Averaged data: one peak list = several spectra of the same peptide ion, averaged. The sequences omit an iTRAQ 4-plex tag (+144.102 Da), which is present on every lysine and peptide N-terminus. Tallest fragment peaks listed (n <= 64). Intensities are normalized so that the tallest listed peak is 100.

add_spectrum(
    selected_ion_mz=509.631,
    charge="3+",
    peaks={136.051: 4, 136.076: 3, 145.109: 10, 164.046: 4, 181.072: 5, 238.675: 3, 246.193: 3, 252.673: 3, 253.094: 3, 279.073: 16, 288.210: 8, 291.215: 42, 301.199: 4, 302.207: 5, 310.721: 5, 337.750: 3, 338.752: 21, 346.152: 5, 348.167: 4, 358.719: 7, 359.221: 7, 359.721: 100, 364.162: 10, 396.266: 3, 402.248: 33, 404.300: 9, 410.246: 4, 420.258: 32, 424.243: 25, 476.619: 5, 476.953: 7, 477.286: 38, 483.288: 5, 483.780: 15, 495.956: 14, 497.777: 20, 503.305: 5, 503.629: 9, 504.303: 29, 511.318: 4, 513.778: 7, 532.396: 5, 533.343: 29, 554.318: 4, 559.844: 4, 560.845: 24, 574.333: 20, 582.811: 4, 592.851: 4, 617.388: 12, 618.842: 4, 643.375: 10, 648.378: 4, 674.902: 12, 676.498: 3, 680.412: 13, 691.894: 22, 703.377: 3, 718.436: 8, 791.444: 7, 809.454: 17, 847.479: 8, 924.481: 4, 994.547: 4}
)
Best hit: SKVDEFIEK (99%)
Modifications: only the fixed ones | Formula: C61[13C]9H115N14[15N]3O20 | Explained intensity: 50%
Peak labels: b4^2 359.721; y1 291.215; y2-H2O 402.248; y2 420.258; y3 533.343; b5^2 424.243; b6^2 497.777; y5 809.454; y4 680.412; whole tag 145.109; parent-H2O^3 503.629; b5 847.479; b4 718.436; y5-H2O 791.444; b3^2 302.207; b7^2 554.318; y8^2 648.378; b8^2 618.842; b6 994.547; y6 924.481; b2^2 252.673

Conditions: The sample was obtained from Plasmodium falciparum. Which fragmentation method? HCD.